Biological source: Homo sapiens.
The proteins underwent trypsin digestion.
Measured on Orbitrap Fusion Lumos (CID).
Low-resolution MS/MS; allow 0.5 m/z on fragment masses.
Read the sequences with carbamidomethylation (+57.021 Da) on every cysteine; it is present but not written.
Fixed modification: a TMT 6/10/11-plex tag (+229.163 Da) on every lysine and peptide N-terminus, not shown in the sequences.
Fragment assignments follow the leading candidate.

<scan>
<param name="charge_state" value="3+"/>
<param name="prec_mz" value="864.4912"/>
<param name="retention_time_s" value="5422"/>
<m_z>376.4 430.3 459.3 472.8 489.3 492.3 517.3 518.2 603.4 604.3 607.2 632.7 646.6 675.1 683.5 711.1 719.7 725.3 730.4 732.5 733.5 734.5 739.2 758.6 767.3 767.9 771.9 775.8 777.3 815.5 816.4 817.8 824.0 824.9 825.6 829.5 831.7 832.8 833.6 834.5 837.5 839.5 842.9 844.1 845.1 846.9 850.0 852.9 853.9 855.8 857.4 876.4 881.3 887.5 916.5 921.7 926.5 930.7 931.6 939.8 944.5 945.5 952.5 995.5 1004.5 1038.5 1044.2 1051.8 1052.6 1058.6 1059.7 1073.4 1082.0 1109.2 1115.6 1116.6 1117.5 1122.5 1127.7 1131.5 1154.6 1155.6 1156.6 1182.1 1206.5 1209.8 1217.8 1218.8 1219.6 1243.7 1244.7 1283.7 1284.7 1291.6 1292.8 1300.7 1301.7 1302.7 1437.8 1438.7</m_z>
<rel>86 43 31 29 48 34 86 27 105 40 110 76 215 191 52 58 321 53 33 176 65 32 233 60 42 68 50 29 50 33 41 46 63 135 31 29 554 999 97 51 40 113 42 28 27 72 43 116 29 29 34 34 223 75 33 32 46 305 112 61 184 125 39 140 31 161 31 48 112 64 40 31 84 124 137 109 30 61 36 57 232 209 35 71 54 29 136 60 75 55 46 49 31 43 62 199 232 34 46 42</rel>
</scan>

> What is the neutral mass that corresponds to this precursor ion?
2590.452 Da; that is (m/z − 1.00728) times 3.

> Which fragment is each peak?
376.4: y1 +K; 603.4: y3 +NL; 732.5: y4 +E; 1058.6: y7 +QVV; 1115.6: y8 +G; 1243.7: y9 +Q; 1300.7: y10 +G; 1437.8: y11 +H; 719.7: y11(2+); 824.9: y13(2+) +PI; 1038.5: y18(2+); 1082.0: y19(2+) +S; 430.3: b2 +TV; 517.3: b3 +S; 857.4: b7; 944.5: b8 +S; 1154.6: b10 +PI; 646.6: b11(2+) +H; 675.1: b12(2+) +G; 739.2: b13(2+) +Q; 831.7: b15(2+) +GQ; 881.3: b16(2+) +V; 995.5: b18(2+) +VE; 839.5: b7-18; 926.5: b8-18; 930.7: b17(2+) or y6; 518.2: b3 13C; 604.3: y3 13C; 733.5: y4 13C; 945.5: b8 13C; 1059.7: y7 13C; 1116.6: y8 13C; 1155.6: b10 13C; 1244.7: y9 13C; 1438.7: y11 13C

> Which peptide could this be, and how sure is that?
TVSPGSVSPIHGQGQVVENLK
Est. probability: 0.99

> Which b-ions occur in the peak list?
b2, b3, b7, b8, b10, b11, b12, b13, b15, b16 and b18.